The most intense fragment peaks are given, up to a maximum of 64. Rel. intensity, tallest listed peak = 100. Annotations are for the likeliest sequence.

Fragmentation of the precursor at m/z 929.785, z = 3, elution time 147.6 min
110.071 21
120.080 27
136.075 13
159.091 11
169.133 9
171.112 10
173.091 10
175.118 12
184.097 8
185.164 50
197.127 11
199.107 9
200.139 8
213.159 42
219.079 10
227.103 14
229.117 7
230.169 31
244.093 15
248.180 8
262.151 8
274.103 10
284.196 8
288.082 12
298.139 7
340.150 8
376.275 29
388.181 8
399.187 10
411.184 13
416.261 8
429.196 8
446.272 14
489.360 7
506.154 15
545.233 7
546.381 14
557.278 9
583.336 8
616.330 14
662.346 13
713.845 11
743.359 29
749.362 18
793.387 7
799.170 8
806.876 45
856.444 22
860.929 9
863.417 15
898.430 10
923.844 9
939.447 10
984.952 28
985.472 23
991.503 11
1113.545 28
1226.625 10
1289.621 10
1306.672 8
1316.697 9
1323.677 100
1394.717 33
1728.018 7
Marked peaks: imm(H) (110.071) | imm(F) (120.080) | internal VA (171.112) | internal AT (173.091) | y(1) (175.118) | a(2) (185.164) | b(2) (213.159) | internal SM (219.079) | internal DI (229.117) | internal DGA (244.093) | y(2) (262.151) | internal TDG (274.103) | b(3) (284.196) | internal DGD (288.082) | y(4) (446.272) | y(9)^2+ (557.278) | y(11)^2+ (662.346) | y(6) (743.359) | y(7) (856.444) | y(9) (1113.545) | y(10) (1226.625) | y(11) (1323.677) | y(12) (1394.717)
Peptide call: LVATDGAFSMDGDIAPLQEIC[Carbamidomethyl]HLASR
Match confidence: high, 99%
Runners-up: -
Modified residues: carbamidomethylation on C21 | Formula: C119H191N33O40S2 | Calculated mass: 2786.3368 Da | Share of listed intensity explained: 49% | Cleavages seen: 11 of 25 | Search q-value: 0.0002 | Source protein: Aminotransferase class I/classII large domain-containing protein (GCAT, A0ABI8A3Y7) | Position in protein: 198-223 | Species: Felis catus

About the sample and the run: The sample under study is from Felis catus. The sample: material: kidney cortex. Digest: trypsin. What were the spectra measured on? Orbitrap Fusion Lumos.